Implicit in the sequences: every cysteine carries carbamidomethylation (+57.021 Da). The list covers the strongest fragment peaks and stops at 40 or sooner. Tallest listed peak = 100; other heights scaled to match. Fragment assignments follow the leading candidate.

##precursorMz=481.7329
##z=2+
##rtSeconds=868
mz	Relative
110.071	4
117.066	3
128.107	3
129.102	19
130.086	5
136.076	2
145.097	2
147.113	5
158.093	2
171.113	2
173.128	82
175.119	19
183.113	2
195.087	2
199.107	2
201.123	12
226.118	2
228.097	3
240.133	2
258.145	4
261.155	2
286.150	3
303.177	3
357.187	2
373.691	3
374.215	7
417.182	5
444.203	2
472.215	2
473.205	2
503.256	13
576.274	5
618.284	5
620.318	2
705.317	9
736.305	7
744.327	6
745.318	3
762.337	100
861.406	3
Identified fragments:
175.119: y1 +R
303.177: y2 +Q
374.215: y3 +A
503.256: y4 +E
618.284: y5 +D
705.317: y6 +S
762.337: y7 +G
861.406: y8 +V
201.123: b2 +TV
258.145: b3 +G
158.093: y1-NH3
286.150: y2-NH3
357.187: y3-NH3
744.327: y7-H2O
745.318: y7-NH3
183.113: b2-H2O
240.133: b3-H2O
173.128: a2
ID: TVGSDEAQR [99%]
PTMs: none
Calculated mass: 961.4465 Da
Backbone bonds with an ion: 8 of 8
Taxon: Homo sapiens
Neutral mass: 961.451 Da
Order taken from the database: none

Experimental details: The sample was sourced from Homo sapiens. The sample: clinical group: histologically normal; time: adult; material: adrenal gland; extract: SDS-PAGE gel protein fractionation; method: gel fractionation, LTQ Orbitrap Elite; fraction: 22. Protease for the digest: trypsin. Acquired with HCD fragmentation.